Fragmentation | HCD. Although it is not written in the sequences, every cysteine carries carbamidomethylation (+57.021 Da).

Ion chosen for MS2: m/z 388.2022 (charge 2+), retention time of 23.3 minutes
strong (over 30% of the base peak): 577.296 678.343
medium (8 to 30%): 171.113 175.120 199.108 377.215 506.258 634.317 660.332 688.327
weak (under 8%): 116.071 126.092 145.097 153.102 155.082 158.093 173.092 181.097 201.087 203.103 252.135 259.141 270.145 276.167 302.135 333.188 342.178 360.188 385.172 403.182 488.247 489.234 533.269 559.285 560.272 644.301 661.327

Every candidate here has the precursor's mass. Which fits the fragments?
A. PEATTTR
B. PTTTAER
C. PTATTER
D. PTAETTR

PTAETTR, choice D. The counts of b and y ions that match are 4 for A, 4 for B, 6 for C and 8 for D.

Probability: 99%
Fragment assignments: 175.120 y1 | 276.167 y2 | 377.215 y3 | 506.258 y4 | 577.296 y5 | 678.343 y6 | 199.108 b2 | 270.145 b3 | 158.093 y1-NH3 | 259.141 y2-NH3 | 360.188 y3-NH3 | 488.247 y4-H2O | 489.234 y4-NH3 | 559.285 y5-H2O | 560.272 y5-NH3 | 660.332 y6-H2O | 181.097 b2-H2O | 252.135 b3-H2O | 171.113 a2 | 145.097 internal-TA-CO | 155.082 internal-TA-H2O | 173.092 internal-TA | 201.087 internal-AE | 203.103 internal-TT | 302.135 internal-TAE | 403.182 internal-TAET